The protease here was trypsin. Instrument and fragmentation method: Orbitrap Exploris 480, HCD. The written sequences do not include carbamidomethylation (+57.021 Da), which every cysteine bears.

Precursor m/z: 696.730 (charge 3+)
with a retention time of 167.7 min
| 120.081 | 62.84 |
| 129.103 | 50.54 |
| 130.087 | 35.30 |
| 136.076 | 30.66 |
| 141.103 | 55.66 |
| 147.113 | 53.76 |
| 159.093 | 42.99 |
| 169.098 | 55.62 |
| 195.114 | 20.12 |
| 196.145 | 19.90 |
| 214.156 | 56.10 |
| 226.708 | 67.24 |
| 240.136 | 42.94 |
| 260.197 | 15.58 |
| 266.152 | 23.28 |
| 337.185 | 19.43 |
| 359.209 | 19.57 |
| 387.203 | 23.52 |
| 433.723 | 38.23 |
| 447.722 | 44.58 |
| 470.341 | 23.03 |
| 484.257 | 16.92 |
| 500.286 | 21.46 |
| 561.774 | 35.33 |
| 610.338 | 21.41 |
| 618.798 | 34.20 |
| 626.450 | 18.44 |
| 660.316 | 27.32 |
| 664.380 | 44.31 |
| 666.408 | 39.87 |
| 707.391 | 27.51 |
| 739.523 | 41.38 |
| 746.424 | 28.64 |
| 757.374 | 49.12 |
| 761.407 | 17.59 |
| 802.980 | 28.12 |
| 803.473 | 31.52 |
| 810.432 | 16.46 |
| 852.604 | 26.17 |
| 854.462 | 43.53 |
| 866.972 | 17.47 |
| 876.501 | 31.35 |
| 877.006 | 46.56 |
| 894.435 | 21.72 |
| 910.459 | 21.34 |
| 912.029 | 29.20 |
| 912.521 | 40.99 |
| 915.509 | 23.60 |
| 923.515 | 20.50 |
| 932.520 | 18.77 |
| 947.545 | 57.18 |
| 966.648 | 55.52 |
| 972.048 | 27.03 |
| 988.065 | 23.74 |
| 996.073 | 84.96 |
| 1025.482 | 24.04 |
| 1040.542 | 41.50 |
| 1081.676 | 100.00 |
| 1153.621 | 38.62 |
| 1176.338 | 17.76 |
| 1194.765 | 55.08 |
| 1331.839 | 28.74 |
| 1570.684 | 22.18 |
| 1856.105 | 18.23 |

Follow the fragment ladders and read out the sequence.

Precursor record: m/z 696.730 | charge 3+ | neutral mass 2087.168 Da.

y-ion ladder, read starting at the C-terminus, from H2O plus a proton (19.018):
y1 147.113: +128.095 = K
y2 260.197: +113.084 = L/I
y4 470.341: +210.144 = a gap, perhaps L/I + P
y6 739.523: +269.182 = a gap, perhaps L/I + R
y7 852.604: +113.081 = L/I
y8 966.648: +114.044 = N
y9 1081.676: +115.028 = D
y10 1194.765: +113.089 = L/I
y11 1331.839: +137.074 = H
Interval from the last y ion to the full peptide (MH+): 756.34 = a stretch that the mass alone does not identify

b ladder, read from the N-terminal end, beginning with a proton (1.007):
b2 195.114: +194.107 = tentatively P + P
b3 266.152: +71.038 = A
b4 337.185: +71.033 = A
b5 484.257: +147.072 = F
b7 757.374: +273.117 = a gap, perhaps C(+57.02) + L/I, or S + W
b8 894.435: +137.061 = H

Combined: <194.107>AAF<273.117>HLDNL<269.182><210.144>LK. These steps give only the mass of each gap. Each L may be isoleucine.

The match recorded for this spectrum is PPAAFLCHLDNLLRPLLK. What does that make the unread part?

- PP: calculated 194.106, observed 194.107
- LC[+57.0215]: calculated 273.115, observed 273.117
- LR: calculated 269.185, observed 269.182
- PL: calculated 210.137, observed 210.144
Peptide mass: 2087.171 Da (calculated).

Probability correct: 99%
Marked peaks: 147.11 y1 | 260.20 y2 | 470.34 y4 | 739.52 y6 | 852.60 y7 | 966.65 y8 | 1081.68 y9 | 1194.77 y10 | 1331.84 y11 | 666.41 y11^2+ | 746.42 y12^2+ | 802.98 y13^2+ | 876.50 y14^2+ | 912.03 y15^2+ | 947.55 y16^2+ | 996.07 y17^2+ | 664.38 y17^3+ | 195.11 b2 | 266.15 b3 | 337.19 b4 | 484.26 b5 | 757.37 b7 | 894.44 b8 | 447.72 b8^2+ | 561.77 b10^2+ | 618.80 b11^2+ | 129.10 y1-H2O | 130.09 y1-NH3 | 141.10 internal-PA-CO | 169.10 internal-PA | 240.14 internal-PAA | 387.20 internal-PAAF | 500.29 internal-PAAFL | 660.32 internal-PAAFLC | 120.08 imm. F | 877.01 y14^2+ iso1